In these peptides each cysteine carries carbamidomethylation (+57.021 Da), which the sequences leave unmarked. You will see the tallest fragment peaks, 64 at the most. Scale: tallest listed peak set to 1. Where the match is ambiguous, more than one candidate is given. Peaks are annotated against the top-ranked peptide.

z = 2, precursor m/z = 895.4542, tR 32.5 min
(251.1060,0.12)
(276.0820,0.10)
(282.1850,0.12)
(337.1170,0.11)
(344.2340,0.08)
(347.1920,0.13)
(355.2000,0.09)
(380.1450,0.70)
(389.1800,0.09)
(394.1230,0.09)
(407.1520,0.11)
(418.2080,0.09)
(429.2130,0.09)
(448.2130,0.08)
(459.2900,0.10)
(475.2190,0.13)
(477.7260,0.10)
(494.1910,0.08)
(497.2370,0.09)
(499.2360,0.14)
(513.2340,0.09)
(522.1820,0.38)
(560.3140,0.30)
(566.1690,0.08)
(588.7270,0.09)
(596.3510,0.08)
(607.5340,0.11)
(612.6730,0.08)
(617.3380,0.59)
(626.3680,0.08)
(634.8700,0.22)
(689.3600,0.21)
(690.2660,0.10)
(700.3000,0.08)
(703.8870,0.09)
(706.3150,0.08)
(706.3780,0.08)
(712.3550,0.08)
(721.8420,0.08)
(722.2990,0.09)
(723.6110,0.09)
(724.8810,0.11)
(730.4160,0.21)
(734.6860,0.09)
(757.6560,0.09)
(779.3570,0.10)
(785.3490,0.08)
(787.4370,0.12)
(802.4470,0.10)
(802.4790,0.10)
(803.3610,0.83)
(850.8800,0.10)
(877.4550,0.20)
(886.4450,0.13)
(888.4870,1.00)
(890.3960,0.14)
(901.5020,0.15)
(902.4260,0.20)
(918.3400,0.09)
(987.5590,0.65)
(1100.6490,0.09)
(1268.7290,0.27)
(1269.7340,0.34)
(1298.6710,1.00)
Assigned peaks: 560.3140 y5, 617.3380 y6, 730.4160 y7, 787.4370 y8, 888.4870 y9, 987.5590 y10, 1100.6490 y11, 1268.7290 y13, 634.8700 y13++, 407.1520 b4, 522.1820 b5, 690.2660 b7, 803.3610 b8, 902.4260 b9, 626.3680 y13-NH3++, 785.3490 b8-H2O, 494.1910 a5, 886.4450 prec-H2O++, 394.1230 int. YDD, 1269.7340 y13 isotope
Likeliest peptide: AGYDDPAIVTGLGTINGR
Estimated confidence: confident, 99%
Modified residues: none
Molecular formula: C77H124N22O27
Explained intensity: 49%
Bond coverage: 9 of 17
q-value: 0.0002

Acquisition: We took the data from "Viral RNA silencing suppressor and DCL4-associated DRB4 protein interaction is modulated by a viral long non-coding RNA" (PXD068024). Biological source: Nicotiana benthamiana. Experimental condition: material: leaf; treatment: TurboID-EYFP-p14 (bait); extract: streptavidin enrichment of biotinylated proteins; dose: 200 µM biotin; time: 40 h post-infiltration plus 6 h biotin; method: timsTOF Pro 2, DDA. Peptides were generated by digestion with trypsin.